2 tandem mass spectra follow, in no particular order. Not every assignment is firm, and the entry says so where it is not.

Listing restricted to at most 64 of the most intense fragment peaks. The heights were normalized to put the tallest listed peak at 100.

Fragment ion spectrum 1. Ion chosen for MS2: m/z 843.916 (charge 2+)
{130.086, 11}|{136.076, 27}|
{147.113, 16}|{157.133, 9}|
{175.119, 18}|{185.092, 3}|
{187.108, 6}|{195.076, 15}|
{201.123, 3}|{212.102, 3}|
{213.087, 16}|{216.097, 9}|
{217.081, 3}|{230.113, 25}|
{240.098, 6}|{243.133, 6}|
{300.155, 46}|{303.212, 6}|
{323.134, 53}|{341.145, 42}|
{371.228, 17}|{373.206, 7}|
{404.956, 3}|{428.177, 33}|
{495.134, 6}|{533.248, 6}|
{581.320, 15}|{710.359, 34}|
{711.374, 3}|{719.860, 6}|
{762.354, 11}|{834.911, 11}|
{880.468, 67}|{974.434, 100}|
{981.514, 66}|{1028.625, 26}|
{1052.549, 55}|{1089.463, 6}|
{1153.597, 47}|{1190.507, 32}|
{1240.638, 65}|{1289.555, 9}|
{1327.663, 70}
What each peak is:
y1-NH3: 130.086
y1: 147.113
int TQ-H2O: 212.102
b2: 217.081
int TQ: 230.113
int IE: 243.133
int GIE: 300.155
y2: 303.212
b4-H2O: 428.177
y4: 581.320
y5: 710.359
y7: 880.468
y8: 981.514
y9: 1052.549
y10: 1153.597
y11: 1240.638
Top candidate: DTQTSTATGIEMFRK as its M+1 isotope
Match probability: 99%

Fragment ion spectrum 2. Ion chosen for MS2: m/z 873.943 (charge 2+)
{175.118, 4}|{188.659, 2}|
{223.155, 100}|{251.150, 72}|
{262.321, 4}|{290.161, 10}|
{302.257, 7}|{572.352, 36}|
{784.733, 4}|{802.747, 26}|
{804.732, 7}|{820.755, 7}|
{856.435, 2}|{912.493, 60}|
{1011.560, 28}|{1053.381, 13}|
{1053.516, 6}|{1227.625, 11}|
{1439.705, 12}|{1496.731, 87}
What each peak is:
a2: 223.155
b2: 251.150
b3-H2O: 290.161
y6: 572.352
y10: 912.493
y11: 1011.560
y13: 1227.625
y15: 1439.705
y16: 1496.731
Top candidate: HIGPDTDVPAGDLGVGGR(me)
Match probability: 35%

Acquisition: Protein digestion was performed with trypsin. Instrument: Q Exactive.